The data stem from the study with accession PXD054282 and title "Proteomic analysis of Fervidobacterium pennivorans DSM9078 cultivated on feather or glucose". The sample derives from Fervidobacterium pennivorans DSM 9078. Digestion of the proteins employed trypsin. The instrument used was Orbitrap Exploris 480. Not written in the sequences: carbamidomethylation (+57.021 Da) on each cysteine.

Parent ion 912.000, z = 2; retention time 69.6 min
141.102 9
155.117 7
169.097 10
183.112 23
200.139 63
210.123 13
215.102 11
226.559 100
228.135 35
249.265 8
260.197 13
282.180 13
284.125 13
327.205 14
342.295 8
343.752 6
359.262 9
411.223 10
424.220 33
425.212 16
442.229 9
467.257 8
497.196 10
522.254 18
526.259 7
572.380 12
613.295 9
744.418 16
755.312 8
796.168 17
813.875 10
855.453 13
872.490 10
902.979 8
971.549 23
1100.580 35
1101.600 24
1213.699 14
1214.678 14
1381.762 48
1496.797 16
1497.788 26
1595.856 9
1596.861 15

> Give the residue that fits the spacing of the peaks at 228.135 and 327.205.
Observed difference: 99.070. Matching residue: valine (V). Residue mass: 99.068.

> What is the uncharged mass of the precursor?
Computed: 1821.985 Da. Method: (m/z − 1.00728) × 2.

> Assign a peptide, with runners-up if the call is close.
1. QVVDPAIEVQGDNVVIK: very strong

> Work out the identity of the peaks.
{"a2": 200.139, "y13": 1381.762, "y10": 1100.580, "b2": 228.135, "b4-H2O": 424.220, "y14 iso1": 1497.788, "y9": 971.549, "b5-NH3": 522.254, "y7": 744.418, "y14": 1496.797, "y15 iso1": 1596.861, "y11": 1213.699, "b3": 327.205, "int PAI": 282.180, "y8-NH3": 855.453, "b2-H2O": 210.123, "y2": 260.197, "int DPA": 284.125, "y5": 572.380, "int VD": 215.102, "int VVDP": 411.223, "y8": 872.490, "int PA": 169.097, "int PA-CO": 141.102, "y15": 1595.856, "b4": 442.229, "y3": 359.262, "prec-H2O++": 902.979}

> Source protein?
ABC-type dipeptide transport system, periplasmic component (Ferpe_0761, H9UBI5), residues 178 to 194.

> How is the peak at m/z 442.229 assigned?
m/z 442.229 represents b4, namely the first 4 residues (QVVD), charge 1+.

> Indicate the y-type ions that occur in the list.
y2, y3, y5, y7, y8, y9, y10, y11, y13, y14 and y15.

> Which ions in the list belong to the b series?
b2, b3 and b4.